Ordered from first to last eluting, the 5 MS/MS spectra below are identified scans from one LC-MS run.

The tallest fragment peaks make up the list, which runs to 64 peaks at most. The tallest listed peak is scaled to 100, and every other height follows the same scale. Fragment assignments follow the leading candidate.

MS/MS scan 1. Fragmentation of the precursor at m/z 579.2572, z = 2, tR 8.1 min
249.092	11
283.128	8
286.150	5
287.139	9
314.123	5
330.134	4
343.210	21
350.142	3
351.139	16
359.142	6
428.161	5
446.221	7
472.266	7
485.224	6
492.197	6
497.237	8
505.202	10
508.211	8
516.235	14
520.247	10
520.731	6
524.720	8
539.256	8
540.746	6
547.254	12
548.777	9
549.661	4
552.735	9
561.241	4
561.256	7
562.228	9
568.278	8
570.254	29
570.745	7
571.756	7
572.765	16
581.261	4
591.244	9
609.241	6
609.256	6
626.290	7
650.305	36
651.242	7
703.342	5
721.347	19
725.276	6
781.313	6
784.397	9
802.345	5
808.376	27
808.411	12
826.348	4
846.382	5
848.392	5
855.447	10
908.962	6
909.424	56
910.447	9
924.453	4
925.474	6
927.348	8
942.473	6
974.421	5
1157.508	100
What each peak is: 650.305 = y6+, 721.347 = y7+, 808.376 = y8+, 909.424 = y9+, 249.092 = b2+, 350.142 = b3+, 508.211 = b5+, 609.256 = b6+, 703.342 = y7-H2O+, 591.244 = b6-H2O+, 581.261 = a6+, 570.254 = prec-H2O++, 570.745 = prec-NH3++, 1157.508 = prec+
Sequence: TM(ox)TSATDTTGR
Certainty: 99%
Close rivals: nothing close
Precursor neutral mass: 1156.500 Da

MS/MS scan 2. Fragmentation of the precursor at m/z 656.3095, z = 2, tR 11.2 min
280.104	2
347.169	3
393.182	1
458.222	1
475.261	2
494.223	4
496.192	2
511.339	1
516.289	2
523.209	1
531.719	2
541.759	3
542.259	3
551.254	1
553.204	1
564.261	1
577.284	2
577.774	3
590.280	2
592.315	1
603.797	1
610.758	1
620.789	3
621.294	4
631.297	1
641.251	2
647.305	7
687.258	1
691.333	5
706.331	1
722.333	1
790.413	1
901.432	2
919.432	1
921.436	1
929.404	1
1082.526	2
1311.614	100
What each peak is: 347.169 = y3+, 475.261 = y4+, 590.280 = y5+, 691.333 = y6+, 790.413 = y7+, 919.432 = y8+, 1082.526 = y9+, 541.759 = y9++, 577.284 = y10++, 620.789 = y11++, 393.182 = b4+, 621.294 = b6+, 722.333 = b7+, 901.432 = y8-H2O+, 647.305 = prec-H2O++, 1311.614 = prec+, 542.259 = y9++ isotope
Sequence: ASAYEVTDKGDR
Certainty: 99%
Close rivals: nothing close
Precursor neutral mass: 1310.604 Da

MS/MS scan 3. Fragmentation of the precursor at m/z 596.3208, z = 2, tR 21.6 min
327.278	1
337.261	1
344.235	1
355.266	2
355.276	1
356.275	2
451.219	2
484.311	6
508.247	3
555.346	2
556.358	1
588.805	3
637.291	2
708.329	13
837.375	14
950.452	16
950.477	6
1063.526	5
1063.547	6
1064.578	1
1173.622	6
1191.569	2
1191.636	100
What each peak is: 508.247 = y4+, 637.291 = y5+, 708.329 = y6+, 837.375 = y7+, 950.452 = y8+, 1063.547 = y9+, 355.266 = b3+, 484.311 = b4+, 555.346 = b5+, 337.261 = b3-H2O+, 327.278 = a3+, 1191.636 = prec+
Sequence: KLIEAEGFER
Certainty: 99%
Close rivals: nothing close
Precursor neutral mass: 1190.627 Da

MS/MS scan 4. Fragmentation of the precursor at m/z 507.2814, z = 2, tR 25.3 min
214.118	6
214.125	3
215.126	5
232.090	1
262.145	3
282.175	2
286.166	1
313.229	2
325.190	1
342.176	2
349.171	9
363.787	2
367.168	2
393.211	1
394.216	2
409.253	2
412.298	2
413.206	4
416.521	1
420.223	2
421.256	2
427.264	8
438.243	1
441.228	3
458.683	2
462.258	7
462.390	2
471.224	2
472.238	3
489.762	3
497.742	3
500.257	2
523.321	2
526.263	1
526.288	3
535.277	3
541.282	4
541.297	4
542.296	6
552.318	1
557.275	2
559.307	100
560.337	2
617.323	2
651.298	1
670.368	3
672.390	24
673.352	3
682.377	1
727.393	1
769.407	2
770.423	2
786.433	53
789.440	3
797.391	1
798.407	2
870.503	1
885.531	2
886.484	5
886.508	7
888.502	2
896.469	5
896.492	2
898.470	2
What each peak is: 349.171 = y3+, 462.258 = y4+, 559.307 = y5+, 672.390 = y6+, 786.433 = y7+, 342.176 = b4+, 552.318 = b6+, 541.297 = y5-H2O+, 769.407 = y7-NH3+, 214.118 = internal VN
Sequence: GAVNIPISDK
Certainty: 99%
Close rivals: nothing close
Precursor neutral mass: 1012.548 Da

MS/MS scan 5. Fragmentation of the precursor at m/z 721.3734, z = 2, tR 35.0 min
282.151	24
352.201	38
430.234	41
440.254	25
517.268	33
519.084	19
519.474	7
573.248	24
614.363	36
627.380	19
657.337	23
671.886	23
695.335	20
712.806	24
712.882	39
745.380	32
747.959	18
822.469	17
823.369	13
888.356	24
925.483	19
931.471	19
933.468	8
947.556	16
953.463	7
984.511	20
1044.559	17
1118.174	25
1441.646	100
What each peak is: 430.234 = y4+, 517.268 = y5+, 745.380 = y7+, 931.471 = y8+, 1044.559 = y9+, 657.337 = y12++, 925.483 = b9+
Sequence: AGPTALWEVSPSAR
Certainty: 90%
Close rivals: nothing close
Precursor neutral mass: 1440.732 Da

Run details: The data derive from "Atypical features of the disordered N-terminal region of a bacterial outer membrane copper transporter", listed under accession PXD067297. organism=Caulobacter vibrioides NA1000. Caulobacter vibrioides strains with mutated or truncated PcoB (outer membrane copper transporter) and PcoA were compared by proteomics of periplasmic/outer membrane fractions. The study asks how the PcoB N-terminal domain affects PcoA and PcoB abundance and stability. Sample details: strain: NA1000; medium: PYE. Enzymatic digestion was performed using trypsin. Note that the instrument was timsTOF Pro.